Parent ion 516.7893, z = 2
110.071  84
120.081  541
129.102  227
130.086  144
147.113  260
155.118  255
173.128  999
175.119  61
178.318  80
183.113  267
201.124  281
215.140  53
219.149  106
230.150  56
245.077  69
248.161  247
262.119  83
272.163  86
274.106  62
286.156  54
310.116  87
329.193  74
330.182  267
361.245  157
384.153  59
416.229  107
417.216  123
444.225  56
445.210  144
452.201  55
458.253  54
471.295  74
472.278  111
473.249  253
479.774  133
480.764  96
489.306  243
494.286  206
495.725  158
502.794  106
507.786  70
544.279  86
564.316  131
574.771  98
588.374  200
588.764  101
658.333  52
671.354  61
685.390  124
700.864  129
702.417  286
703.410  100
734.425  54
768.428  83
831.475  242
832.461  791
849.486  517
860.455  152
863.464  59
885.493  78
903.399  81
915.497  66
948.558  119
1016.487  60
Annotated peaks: -
What it could be: no confident match
Neutral mass: 1031.564 Da

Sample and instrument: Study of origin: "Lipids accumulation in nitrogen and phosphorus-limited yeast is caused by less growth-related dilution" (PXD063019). Organisms in this study: Yarrowia lipolytica and Rhodotorula toruloides. Protein digestion was performed with trypsin. MS/MS fragmentation: HCD.